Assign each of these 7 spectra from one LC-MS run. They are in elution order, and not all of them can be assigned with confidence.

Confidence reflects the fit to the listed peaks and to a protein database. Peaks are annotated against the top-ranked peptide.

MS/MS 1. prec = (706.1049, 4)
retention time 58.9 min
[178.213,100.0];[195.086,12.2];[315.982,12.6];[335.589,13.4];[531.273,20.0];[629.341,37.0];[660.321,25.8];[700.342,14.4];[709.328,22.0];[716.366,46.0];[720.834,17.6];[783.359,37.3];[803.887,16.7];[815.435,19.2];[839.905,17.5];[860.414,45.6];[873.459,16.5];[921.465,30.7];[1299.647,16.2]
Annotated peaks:
y7: 629.341
y8 +S: 716.366
y9 +V: 815.435
b2 +GH: 195.086
b14^2: 709.328
Shortlist:
  GHAGNPRDPTDEGIFISK[GG]VSPTGAAGR [low]

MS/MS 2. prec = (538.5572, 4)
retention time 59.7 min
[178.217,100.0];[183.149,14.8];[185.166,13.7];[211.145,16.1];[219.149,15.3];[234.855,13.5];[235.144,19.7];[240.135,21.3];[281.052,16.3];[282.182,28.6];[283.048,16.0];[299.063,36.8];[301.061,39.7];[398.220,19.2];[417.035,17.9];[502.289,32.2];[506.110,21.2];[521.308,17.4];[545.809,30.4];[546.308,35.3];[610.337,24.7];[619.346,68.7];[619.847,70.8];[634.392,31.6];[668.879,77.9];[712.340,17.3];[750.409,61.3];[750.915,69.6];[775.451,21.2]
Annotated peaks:
y7^2: 502.289
y8^2 +S: 545.809
y9^2 +F: 619.346
y10^2 +V: 668.879
y11^2 +Y: 750.409
y9-H2O^2: 610.337
b2-H2O: 240.135
b5-H2O: 521.308
b6-H2O: 634.392
PLA internal: 282.182
y8^2+i: 546.308
y9^2+i: 619.847
y11^2+i: 750.915
Shortlist:
  EKPLALYVFSHNHK[GG]LIK [low]
  EKPLALYVFSHNHKLIK[GG] [very low]
The site of the modification is ambiguous.
Source protein: Aldehyde dehydrogenase family 3 member A2 (ALDH3A2, P51648)

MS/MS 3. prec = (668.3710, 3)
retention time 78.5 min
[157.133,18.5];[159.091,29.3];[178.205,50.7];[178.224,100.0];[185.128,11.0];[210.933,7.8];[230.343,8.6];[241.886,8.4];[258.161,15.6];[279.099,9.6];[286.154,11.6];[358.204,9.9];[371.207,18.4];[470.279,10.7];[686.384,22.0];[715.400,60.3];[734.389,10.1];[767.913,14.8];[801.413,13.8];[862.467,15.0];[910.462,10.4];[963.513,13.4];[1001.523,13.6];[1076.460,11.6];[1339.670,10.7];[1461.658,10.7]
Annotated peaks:
y7: 715.400
y7^2: 358.204
y8 +F: 862.467
y9 +T: 963.513
b2 +AL: 185.128
b3 +W: 371.207
b4 +V: 470.279
b13^2: 801.413
a2: 157.133
imm W: 159.091
Shortlist:
  ALWVISK[GG]QTFPSEVVGK [fairly high]
Theoretical neutral mass: 2002.0888 Da | Intensity explained: 39% | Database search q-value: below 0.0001 | Source protein: Telomere-associated protein RIF1 (RIF1, Q5UIP0) | Residues whose order the peaks leave open: A1-L2, I5-Q8, P11-E13, V14-K17

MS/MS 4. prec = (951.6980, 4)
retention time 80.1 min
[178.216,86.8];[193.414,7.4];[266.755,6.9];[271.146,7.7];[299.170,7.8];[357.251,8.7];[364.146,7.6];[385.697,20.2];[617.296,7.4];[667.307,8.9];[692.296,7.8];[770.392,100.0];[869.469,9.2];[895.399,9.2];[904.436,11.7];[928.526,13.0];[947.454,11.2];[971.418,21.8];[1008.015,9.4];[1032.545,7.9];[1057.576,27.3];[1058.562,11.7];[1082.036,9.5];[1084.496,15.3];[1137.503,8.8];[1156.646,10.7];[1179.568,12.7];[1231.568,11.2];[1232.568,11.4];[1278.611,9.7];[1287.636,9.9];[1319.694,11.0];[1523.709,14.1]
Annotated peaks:
y7: 770.392
y7^2: 385.697
y8 +V: 869.469
y17^2: 1008.015
b9: 971.418
b10 +L: 1084.496
b11 +F: 1231.568
b16^2: 895.399
y22-NH3^2: 1278.611
prec-NH3^4: 947.454
b11+i: 1232.568
Shortlist:
  MHSPQTSAMLFTVDNEAGK[GG]ITC[Carbamidomethyl]LC[Carbamidomethyl]QVPQNAANR [low]

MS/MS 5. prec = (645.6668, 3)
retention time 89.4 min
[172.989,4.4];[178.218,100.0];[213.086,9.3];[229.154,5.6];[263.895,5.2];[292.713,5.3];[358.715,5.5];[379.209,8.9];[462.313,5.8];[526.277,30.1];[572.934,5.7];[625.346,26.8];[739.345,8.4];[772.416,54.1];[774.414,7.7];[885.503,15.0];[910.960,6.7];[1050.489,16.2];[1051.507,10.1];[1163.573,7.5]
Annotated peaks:
y3 +GFR: 379.209
y4 +F: 526.277
y5 +V: 625.346
y6 +F: 772.416
y7 +I: 885.503
b5: 739.345
b8 +PDV: 1050.489
b9 +I: 1163.573
PD internal: 213.086
Shortlist:
  MYK[GG]TTPDVIFVFGFR [fairly high]
Theoretical neutral mass: 1933.9760 Da | Intensity explained: 52% | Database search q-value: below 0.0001 | Source protein: Small ribosomal subunit protein eS24 (RPS24, P62847) | Residues whose order the peaks leave open: M1-T5, P6-V8, G13-R15

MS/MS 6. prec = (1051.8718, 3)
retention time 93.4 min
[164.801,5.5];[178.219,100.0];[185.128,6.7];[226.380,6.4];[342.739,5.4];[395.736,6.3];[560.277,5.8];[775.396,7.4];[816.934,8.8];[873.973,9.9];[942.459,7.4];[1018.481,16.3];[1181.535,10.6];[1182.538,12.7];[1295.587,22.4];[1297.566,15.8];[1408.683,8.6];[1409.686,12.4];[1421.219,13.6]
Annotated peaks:
y7: 775.396
y9 +QD: 1018.481
y10 +Y: 1181.535
y11 +N: 1295.587
y12 +I: 1408.683
b2 +LA: 185.128
b14^2: 816.934
y10+i: 1182.538
y12+i: 1409.686
Shortlist:
  LAEPSQMLK[GG]HAVVNLINYQDDAELATR [fairly high]
Theoretical neutral mass: 3152.5924 Da | Intensity explained: 38% | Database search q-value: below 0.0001 | Source protein: Catenin beta-1 (CTNNB1, P35222) | Residues whose order the peaks leave open: L1-A2, E3-N14, Q19-D20, D21-R27

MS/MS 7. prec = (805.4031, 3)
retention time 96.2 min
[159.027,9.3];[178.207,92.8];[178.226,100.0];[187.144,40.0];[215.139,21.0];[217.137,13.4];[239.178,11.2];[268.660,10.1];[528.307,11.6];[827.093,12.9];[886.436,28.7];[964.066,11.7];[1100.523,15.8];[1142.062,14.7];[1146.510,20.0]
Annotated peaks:
y9: 1146.510
y14^2: 886.436
y18^2: 1100.523
b2 +TL: 215.139
a2: 187.144
Shortlist:
  TLEEAVGNIVK[GG]FLGMHPC[Carbamidomethyl]ER [low]

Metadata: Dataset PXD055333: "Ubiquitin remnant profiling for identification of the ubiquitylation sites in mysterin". The sample was sourced from Homo sapiens. The study maps ubiquitylation sites in the ubiquitin ligase mysterin by ubiquitin remnant (K-ε-GG) profiling. HEK293T cells transiently expressed FLAG-tagged wild-type mysterin or its RING finger, RZ finger, ATPase, or combined mutants, or an empty mock control, each in duplicate. Conditions of this sample: strain: HEK293T; material: cells; genotype: mysterin wild type overexpression; extract: K-ε-GG ubiquitin remnant peptide enrichment. Peptides were generated by digestion with trypsin. Instrument used: Orbitrap Fusion Lumos. Fragmentation used: HCD.